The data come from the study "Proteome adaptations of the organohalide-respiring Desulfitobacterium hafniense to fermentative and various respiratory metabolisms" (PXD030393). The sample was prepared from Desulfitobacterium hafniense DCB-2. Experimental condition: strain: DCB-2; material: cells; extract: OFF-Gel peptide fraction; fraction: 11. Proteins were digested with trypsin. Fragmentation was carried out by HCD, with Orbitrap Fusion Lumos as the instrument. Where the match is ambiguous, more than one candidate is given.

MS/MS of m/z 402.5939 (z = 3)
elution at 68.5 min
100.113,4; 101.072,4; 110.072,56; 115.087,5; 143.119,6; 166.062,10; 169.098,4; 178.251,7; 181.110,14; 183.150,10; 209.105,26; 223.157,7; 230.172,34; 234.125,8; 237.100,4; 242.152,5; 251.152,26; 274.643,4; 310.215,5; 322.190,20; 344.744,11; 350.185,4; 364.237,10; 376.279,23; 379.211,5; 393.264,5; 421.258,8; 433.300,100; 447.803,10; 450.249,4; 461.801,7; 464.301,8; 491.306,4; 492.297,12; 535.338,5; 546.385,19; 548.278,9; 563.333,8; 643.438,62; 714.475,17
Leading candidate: AGIIHAPIGK(tmt)
Estimated probability: 99%
Elemental formula: C53[13C]4H97N14[15N]O13 | Bonds covered: 6 of 9 | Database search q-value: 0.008 | Source protein: Large ribosomal subunit protein uL1 (rplA, B8G1V1) | Position in protein: 168-177 | Species: Desulfitobacterium hafniense | Precursor neutral mass: 1204.760 Da | Order taken from the database: A1-I3, I4-H5
Fragment assignments:
- 376.279: y1
- 433.300: y2
- 546.385: y3
- 643.438: y4
- 714.475: y5
- 242.152: b3
- 492.297: b5
- 563.333: b6
- 101.072: a2
- 464.301: a5
- 535.338: a6
- 169.098: internal-AP
- 181.110: internal-HA-CO
- 209.105: internal-HA
- 223.157: internal-IH-CO
- 251.152: internal-IH
- 322.190: internal-IHA
- 364.237: internal-IIH
- 421.258: internal-GIIH
- 110.072: immonium H
- 230.172: intact tag